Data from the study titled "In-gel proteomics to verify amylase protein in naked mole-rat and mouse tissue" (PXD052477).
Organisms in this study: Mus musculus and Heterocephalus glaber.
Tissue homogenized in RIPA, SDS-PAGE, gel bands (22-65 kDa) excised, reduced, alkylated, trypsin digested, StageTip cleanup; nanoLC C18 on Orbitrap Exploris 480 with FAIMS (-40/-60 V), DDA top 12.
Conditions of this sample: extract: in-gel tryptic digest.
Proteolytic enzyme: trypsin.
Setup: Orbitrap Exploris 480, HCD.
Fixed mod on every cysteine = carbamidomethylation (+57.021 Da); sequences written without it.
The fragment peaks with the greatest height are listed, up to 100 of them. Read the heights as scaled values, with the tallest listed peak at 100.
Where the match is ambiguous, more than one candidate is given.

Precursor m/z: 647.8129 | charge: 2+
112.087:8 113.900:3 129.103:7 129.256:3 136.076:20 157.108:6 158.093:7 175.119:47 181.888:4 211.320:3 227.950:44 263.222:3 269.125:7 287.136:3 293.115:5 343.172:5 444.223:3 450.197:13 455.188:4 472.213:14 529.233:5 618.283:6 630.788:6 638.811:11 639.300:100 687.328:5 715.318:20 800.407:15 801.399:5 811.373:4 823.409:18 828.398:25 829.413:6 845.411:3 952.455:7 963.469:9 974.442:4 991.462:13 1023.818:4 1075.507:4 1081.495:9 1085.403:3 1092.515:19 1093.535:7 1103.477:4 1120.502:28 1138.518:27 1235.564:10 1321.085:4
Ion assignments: imm R-NH3 112.087; imm Y 136.076; y1-H2O 157.108; y1-NH3 158.093; y1 175.119; y2-NH3 287.136; int(YE) 293.115; b3 343.172; a4 444.223; y3-NH3 450.197; b4-NH3 455.188; b4 472.213; b5 529.233; precursor-H2O^2+ 638.811; precursor-NH3^2+ 639.300; b6 715.318; a7 800.407; b7-NH3 811.373; y6 823.409; b7 828.398; y7 952.455; a8 963.469; b8-NH3 974.442; b8 991.462; y8 1081.495; a9 1092.515; b9-NH3 1103.477; b9 1120.502; y9 1138.518
Likeliest peptide: RGEEGWLYER (firm)
Modified residues: none; Molecular formula: C57H83N17O18; Calculated mass: 1293.6102 Da; Precursor error: +0.8 ppm; Matched intensity: 77%; Neutral mass: 1293.611 Da; Order not fixed by the main ion series: none